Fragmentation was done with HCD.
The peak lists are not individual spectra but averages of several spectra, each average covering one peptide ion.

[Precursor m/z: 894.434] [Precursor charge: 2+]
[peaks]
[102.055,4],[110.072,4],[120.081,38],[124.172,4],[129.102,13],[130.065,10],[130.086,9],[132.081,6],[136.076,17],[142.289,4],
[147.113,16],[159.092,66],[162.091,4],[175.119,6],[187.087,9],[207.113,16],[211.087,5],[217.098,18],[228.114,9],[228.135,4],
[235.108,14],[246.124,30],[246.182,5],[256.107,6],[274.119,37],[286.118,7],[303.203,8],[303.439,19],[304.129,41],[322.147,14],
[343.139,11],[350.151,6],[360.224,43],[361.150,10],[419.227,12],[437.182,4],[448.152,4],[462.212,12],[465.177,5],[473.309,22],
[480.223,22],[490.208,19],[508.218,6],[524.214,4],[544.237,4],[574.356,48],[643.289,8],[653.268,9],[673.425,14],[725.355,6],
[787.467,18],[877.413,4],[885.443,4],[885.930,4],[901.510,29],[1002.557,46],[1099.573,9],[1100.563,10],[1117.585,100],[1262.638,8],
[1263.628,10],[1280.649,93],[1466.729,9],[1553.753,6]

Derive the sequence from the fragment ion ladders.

The neutral mass calculated from the precursor m/z 894.434 and charge 2+ is 1786.853 Da.

y series | from C-terminus | start H2O + H+ (19.018):
y1 147.113: +128.095 = K
y2 246.182: +99.069 = V
y3 303.203: +57.021 = G
y4 360.224: +57.021 = G
y5 473.309: +113.085 = L/I
y6 574.356: +101.047 = T
y7 673.425: +99.069 = V
y8 787.467: +114.042 = N
y9 901.510: +114.043 = N
y10 1002.557: +101.047 = T
y11 1117.585: +115.028 = D
y12 1280.649: +163.064 = Y
y13 1466.729: +186.080 = W
y14 1553.753: +87.024 = S
Delta mass, final y ion to intact peptide (MH+): 234.11 = tentatively A + Y, or F + S, or H + P, order unknown

b fragments, read from the N-terminus, starting with one proton (1.007):
b2 235.108: +234.101 = tentatively A + Y, or F + S, or H + P, order unknown
b4 508.218: +273.110 = tentatively S + W, order unknown

These singly charged ions give only part of the sequence: <234.101>SWYDTNNVTLGGVK. I and L are not distinguished.

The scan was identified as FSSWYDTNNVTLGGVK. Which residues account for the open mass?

Gap 234.101 -> FS (234.100)
The whole peptide comes to 1786.853 Da, against 1786.853 measured.

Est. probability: 0.99
Annotation: {"1117.585": "y11+", "1280.649": "y12+", "159.092": "immonium W", "574.356": "y6+", "1002.557": "y10+", "360.224": "y4+", "304.129": "b3-H2O+", "120.081": "immonium F", "274.119": "SW internal", "246.124": "SW-CO internal", "901.510": "y9+", "480.223": "a4+", "473.309": "y5+", "490.208": "b4-H2O+", "787.467": "y8+", "217.098": "b2-H2O+", "136.076": "immonium Y", "147.113": "y1+", "207.113": "a2+", "673.425": "y7+", "235.108": "b2+", "129.102": "y1-H2O+", "343.139": "SSW-H2O internal", "1100.563": "y11-NH3+", "1263.628": "y12-NH3+", "361.150": "SSW internal", "1466.729": "y13+", "1099.573": "y11-H2O+", "130.086": "y1-NH3+", "653.268": "b5-H2O+", "303.203": "y3+", "1262.638": "y12-H2O+", "1553.753": "y14+", "256.107": "SW-H2O internal", "725.355": "y13-NH3++", "350.151": "WY internal", "508.218": "b4+", "246.182": "y2+", "465.177": "WYD internal", "437.182": "SWY internal", "524.214": "SSWY internal", "228.135": "LGG internal"}